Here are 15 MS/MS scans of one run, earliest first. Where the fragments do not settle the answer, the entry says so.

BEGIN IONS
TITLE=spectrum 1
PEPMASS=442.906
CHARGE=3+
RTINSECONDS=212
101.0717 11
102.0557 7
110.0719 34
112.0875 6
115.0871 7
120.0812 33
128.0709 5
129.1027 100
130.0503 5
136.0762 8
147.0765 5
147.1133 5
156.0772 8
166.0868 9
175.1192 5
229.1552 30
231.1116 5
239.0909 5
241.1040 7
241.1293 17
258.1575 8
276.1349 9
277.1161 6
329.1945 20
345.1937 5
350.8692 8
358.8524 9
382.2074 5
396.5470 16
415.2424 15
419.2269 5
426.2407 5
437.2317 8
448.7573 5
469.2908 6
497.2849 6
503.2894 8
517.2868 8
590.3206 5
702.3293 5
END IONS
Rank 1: TRPAAKDRHQF - near certain, 99%
Intensity explained: 37%
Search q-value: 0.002
Precursor neutral mass: 1325.696 Da
Peak identities: 101.0717 = imm(Q), 110.0719 = imm(H), 112.0875 = imm(R-NH3), 120.0812 = imm(F), 166.0868 = y1, 241.1293 = b2-NH3, 258.1575 = b2, 276.1349 = y2-H2O, 277.1161 = y2-NH3, 426.2407 = b4, 437.2317 = p-NH3³⁺, 448.7573 = b8²⁺, 469.2908 = a5, 497.2849 = b5, 517.2868 = b9²⁺, 702.3293 = y5

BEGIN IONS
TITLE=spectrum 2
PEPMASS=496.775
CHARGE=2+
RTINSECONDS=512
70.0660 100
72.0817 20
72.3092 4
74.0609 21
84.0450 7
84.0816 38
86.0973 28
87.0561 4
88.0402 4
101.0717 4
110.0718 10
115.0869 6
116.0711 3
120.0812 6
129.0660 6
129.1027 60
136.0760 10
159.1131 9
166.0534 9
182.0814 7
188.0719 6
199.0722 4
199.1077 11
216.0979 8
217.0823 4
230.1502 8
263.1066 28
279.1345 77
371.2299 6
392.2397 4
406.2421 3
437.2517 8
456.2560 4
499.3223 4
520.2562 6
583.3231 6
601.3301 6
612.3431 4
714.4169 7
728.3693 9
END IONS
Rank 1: TNKKEIPY - likely, 70%
Precursor neutral mass: 991.535 Da
Peak identities: 70.0660 = imm(P), 74.0609 = a1, 84.0450 = imm(E-H2O), 84.0816 = imm(K-NH3), 86.0973 = imm(L/I), 87.0561 = imm(N), 136.0760 = imm(Y), 182.0814 = y1, 199.0722 = b2-NH3, 216.0979 = b2, 279.1345 = y2, 371.2299 = int(KEI), 406.2421 = b7²⁺, 437.2517 = y7-H2O²⁺, 499.3223 = int(KKEI), 583.3231 = b5-H2O, 601.3301 = b5, 714.4169 = b6

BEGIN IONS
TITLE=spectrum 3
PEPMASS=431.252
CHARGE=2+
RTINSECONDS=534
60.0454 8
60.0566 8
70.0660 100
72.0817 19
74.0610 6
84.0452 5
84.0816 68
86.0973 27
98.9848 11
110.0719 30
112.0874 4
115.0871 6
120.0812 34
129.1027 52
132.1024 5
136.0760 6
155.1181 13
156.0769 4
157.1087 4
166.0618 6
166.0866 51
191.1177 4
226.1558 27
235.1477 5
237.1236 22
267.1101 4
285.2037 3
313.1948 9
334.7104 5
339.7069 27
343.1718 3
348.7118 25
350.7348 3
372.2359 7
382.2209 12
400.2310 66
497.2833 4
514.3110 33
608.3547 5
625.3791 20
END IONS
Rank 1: RGVSPKAF - very likely, 95%
Intensity explained: 67%
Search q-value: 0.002
Precursor neutral mass: 860.489 Da
Peak identities: 60.0454 = imm(S), 70.0660 = imm(P), 72.0817 = imm(V), 84.0816 = imm(K-NH3), 112.0874 = imm(R-NH3), 120.0812 = imm(F), 166.0866 = y1, 226.1558 = int(PK), 237.1236 = y2, 285.2037 = a3, 339.7069 = b7-H2O²⁺, 348.7118 = b7²⁺, 372.2359 = a4, 382.2209 = b4-H2O, 400.2310 = b4, 497.2833 = b5, 608.3547 = b6-NH3, 625.3791 = b6

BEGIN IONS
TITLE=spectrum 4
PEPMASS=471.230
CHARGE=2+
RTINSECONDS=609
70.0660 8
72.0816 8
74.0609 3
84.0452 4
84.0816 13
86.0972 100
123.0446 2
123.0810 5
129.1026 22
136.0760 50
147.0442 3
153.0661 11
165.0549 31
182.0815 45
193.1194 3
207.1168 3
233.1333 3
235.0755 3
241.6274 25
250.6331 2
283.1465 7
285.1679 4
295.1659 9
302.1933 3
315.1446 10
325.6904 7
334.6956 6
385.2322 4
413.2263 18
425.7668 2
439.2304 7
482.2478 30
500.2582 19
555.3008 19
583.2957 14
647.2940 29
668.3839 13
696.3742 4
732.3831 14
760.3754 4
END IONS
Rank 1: RGAQSM[Oxidation]LY - very likely, 95%
Intensity explained: 70%
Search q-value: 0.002
Precursor neutral mass: 940.445 Da
Peak identities: 84.0452 = imm(Q-NH3), 86.0972 = imm(L/I), 136.0760 = imm(Y), 182.0815 = y1, 207.1168 = b4²⁺, 235.0755 = int(SM[Oxidation]), 241.6274 = b5-H2O²⁺, 250.6331 = b5²⁺, 285.1679 = b3, 295.1659 = y2, 315.1446 = b6-H2O²⁺, 385.2322 = a4, 413.2263 = b4, 439.2304 = p-CH4SO²⁺, 482.2478 = b5-H2O, 500.2582 = b5, 583.2957 = b6-CH4SO, 647.2940 = b6, 732.3831 = a7, 760.3754 = b7

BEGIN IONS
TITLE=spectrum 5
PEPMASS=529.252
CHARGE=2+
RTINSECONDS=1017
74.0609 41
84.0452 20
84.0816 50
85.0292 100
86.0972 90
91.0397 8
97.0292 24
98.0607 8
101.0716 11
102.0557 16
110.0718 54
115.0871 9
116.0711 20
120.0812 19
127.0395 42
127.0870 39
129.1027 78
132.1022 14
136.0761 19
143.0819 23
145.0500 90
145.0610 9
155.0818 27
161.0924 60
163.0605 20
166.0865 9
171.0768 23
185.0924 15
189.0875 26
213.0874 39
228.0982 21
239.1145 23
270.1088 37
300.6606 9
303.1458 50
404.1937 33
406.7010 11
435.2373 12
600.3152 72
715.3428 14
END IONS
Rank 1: TSGPDPVTHF - near certain, 99%
Intensity explained: 38%
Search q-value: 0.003
Precursor neutral mass: 1056.489 Da
Peak identities: 74.0609 = a1, 110.0718 = imm(H), 120.0812 = imm(F), 161.0924 = a2, 166.0865 = y1, 171.0768 = b2-H2O, 189.0875 = b2, 228.0982 = b3-H2O, 270.1088 = int(GPD), 300.6606 = y5²⁺, 303.1458 = y2, 404.1937 = y3, 406.7010 = y7²⁺, 435.2373 = int(PVTH), 600.3152 = y5, 715.3428 = y6

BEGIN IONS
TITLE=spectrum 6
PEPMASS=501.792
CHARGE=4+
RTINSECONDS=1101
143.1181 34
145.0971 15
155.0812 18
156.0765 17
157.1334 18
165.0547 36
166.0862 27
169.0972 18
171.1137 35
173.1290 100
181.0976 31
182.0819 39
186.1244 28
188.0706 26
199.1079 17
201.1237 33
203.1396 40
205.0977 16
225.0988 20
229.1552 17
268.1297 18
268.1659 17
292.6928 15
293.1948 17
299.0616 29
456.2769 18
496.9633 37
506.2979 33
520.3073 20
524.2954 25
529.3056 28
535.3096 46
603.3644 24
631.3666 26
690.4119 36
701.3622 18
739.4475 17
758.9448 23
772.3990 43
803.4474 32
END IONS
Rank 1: RRIEVQKEIVQHSPTAL - very likely, 90%
Intensity explained: 18%
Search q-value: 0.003
Precursor neutral mass: 2003.139 Da
Peak identities: 203.1396 = y2, 506.2979 = b12³⁺, 520.3073 = b8²⁺, 535.3096 = b13³⁺, 690.4119 = b11²⁺, 758.9448 = b12²⁺

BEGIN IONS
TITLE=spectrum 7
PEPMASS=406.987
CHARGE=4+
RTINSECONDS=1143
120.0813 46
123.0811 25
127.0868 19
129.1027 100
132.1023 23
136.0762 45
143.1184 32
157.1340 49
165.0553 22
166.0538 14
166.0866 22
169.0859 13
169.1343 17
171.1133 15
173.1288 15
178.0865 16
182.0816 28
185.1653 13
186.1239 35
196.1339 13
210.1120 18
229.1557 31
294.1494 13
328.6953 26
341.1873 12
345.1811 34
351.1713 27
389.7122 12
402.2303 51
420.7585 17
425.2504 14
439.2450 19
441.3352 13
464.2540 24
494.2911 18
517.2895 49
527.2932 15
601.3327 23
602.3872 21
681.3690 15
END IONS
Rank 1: no confident match
Precursor neutral mass: 1623.919 Da

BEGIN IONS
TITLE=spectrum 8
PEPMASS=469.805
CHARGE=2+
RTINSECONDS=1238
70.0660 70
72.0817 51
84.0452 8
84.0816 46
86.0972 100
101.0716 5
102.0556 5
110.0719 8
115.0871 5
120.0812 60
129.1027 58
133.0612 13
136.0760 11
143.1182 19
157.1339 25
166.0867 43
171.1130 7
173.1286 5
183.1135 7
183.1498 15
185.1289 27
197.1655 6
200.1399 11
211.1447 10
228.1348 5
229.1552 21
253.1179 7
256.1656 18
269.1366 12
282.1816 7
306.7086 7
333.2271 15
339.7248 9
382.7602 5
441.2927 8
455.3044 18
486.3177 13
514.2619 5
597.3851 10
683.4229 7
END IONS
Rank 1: unknown
Precursor neutral mass: 937.595 Da

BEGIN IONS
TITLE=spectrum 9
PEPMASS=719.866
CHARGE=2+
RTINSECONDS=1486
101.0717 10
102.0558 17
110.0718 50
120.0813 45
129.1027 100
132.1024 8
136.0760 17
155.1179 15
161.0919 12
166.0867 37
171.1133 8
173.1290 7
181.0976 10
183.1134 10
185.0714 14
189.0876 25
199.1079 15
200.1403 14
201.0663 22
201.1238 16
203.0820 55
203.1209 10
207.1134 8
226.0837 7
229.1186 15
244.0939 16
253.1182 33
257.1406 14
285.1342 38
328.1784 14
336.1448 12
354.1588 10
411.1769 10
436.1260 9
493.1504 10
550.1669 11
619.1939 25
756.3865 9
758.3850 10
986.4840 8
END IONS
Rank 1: VMKDVGQVEVTSF - likely, 70%
Precursor neutral mass: 1437.717 Da
Peak identities: 101.0717 = imm(Q), 102.0558 = imm(E), 120.0813 = imm(F), 166.0867 = y1, 203.1209 = a2, 253.1182 = y2, 758.3850 = b7, 986.4840 = b9

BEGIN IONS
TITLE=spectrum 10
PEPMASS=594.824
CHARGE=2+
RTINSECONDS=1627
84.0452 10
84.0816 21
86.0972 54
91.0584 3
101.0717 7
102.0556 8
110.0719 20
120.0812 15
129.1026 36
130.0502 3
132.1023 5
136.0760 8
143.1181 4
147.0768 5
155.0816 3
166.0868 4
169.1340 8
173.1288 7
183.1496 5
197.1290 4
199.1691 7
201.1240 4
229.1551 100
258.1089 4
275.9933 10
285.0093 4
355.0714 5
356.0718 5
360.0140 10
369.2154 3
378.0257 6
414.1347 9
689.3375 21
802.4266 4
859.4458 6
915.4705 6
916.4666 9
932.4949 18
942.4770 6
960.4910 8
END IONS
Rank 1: RVGGGFDLGTPL - very likely, 90%
Intensity explained: 50%
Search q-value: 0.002
Precursor neutral mass: 1187.633 Da
Peak identities: 86.0972 = imm(L/I), 120.0812 = imm(F), 132.1023 = y1, 229.1551 = y2, 369.2154 = y4-H2O, 689.3375 = b7, 802.4266 = b8, 859.4458 = b9, 932.4949 = a10, 942.4770 = b10-H2O, 960.4910 = b10

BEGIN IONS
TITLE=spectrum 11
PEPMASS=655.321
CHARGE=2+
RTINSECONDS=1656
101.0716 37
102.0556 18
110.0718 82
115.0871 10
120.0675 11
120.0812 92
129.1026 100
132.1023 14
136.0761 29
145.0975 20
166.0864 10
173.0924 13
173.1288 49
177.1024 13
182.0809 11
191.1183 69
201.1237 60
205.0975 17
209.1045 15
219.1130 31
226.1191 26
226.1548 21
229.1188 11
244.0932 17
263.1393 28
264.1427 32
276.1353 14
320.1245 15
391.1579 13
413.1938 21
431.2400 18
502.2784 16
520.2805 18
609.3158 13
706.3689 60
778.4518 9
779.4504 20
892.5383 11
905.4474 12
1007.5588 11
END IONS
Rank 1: AFGDVNPPVHAW - near certain, 99%
Intensity explained: 42%
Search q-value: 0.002
Precursor neutral mass: 1308.627 Da
Peak identities: 110.0718 = imm(H), 120.0812 = imm(F), 191.1183 = a2, 205.0975 = y1, 219.1130 = b2, 276.1353 = b3, 320.1245 = int(FGD), 391.1579 = b4, 413.1938 = y3, 431.2400 = int(PPVH), 502.2784 = int(PPVHA), 609.3158 = y5, 706.3689 = y6

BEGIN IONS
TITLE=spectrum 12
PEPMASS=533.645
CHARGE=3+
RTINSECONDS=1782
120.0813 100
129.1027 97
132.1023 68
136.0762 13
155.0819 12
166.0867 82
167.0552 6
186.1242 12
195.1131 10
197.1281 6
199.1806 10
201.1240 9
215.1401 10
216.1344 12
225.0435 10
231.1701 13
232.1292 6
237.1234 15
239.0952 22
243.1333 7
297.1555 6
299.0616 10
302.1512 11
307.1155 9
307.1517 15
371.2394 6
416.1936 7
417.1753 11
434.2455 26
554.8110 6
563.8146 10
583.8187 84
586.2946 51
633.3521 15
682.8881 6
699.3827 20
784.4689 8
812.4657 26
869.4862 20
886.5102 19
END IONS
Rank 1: RQVSDILGKEIEVL - near certain, 99%
Intensity explained: 25%
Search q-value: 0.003
Precursor neutral mass: 1597.913 Da
Peak identities: 132.1023 = y1, 231.1701 = y2, 554.8110 = b10-H2O²⁺, 563.8146 = b10²⁺, 586.2946 = b5, 699.3827 = b6, 784.4689 = a7, 812.4657 = b7, 869.4862 = b8

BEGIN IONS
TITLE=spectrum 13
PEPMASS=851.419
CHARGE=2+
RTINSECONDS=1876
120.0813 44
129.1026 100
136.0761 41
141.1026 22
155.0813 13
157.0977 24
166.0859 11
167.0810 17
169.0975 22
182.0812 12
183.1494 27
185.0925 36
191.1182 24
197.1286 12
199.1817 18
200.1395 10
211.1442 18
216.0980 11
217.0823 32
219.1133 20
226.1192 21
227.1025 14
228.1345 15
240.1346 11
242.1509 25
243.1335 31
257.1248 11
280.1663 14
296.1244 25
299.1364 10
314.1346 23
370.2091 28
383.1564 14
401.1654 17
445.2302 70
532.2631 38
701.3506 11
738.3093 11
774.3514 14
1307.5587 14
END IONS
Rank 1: LQQMSGEPISVSPSEL - very likely, 90%
Intensity explained: 29%
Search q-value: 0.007
Precursor neutral mass: 1700.823 Da
Peak identities: 242.1509 = b2, 243.1335 = y2-H2O, 296.1244 = int(PSE-H2O), 314.1346 = int(PSE), 370.2091 = b3, 401.1654 = int(SPSE), 445.2302 = y4, 532.2631 = y5, 774.3514 = b7

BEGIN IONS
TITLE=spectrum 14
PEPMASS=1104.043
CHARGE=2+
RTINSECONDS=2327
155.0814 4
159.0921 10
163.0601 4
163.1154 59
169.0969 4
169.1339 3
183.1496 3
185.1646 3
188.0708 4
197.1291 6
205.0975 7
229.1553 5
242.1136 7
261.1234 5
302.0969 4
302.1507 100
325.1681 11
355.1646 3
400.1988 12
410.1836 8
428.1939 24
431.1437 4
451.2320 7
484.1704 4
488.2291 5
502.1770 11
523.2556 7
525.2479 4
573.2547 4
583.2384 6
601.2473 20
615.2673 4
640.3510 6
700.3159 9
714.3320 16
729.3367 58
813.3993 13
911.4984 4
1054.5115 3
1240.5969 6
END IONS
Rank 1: unidentified
Precursor neutral mass: 2206.071 Da

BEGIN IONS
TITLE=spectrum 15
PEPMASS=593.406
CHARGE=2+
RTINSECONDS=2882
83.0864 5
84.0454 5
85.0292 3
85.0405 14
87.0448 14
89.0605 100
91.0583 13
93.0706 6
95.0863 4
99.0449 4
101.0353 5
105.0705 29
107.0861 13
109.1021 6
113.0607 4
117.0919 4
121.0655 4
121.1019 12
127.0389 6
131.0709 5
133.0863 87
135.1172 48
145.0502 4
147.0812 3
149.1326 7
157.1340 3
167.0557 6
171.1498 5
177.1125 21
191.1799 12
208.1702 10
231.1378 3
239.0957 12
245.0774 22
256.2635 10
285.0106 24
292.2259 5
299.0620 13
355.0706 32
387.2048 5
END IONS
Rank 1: no peptide assigned
Precursor neutral mass: 1184.797 Da

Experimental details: The analysed material came from Nitrospira moscoviensis. Sample details: strain: M-1; genome: NZ_CP011801.1; material: cells; medium: NOB mineral salts medium with nitrite; setting: membrane bioreactor, steady state; extract: membrane protein fraction (DDM solubilised). Digestion enzyme: chymotrypsin. The spectra were recorded on Q Exactive.